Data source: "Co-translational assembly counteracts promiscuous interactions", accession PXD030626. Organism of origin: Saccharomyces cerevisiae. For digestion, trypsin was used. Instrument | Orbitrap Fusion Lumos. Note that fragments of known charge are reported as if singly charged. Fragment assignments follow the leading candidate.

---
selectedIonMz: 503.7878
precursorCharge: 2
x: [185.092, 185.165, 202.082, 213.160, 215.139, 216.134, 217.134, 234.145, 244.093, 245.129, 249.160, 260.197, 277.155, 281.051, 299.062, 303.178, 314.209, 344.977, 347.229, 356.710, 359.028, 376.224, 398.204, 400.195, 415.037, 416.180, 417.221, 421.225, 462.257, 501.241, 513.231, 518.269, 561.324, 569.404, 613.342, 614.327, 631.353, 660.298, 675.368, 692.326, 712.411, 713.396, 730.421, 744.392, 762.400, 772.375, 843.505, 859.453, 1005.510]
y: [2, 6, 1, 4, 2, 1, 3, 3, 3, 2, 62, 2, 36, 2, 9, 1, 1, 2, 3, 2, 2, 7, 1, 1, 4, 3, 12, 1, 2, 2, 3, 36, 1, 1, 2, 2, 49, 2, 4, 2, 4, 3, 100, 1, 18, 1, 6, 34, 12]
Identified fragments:
185.165: internal IV-CO
213.160: internal IV
215.139: internal LT
249.160: a2
277.155: b2
314.209: internal VLT
356.710: y7-H2O 2+
376.224: b3
400.195: y4-NH3
417.221: y4
501.241: y5-NH3
518.269: y5
613.342: y6-H2O
614.327: y6-NH3
631.353: y6
712.411: y7-H2O
713.396: y7-NH3
730.421: y7
744.392: b7-NH3
843.505: y8
First choice: YIVLTGNAR (prob. 0.98)
Monoisotopic mass: 1005.5607 Da; Error: +0.3 ppm; Bond coverage: 5 of 8; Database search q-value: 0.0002; Organism: Saccharomyces cerevisiae; Observed mass: 1005.561 Da; Residues whose order the peaks leave open: G6-R9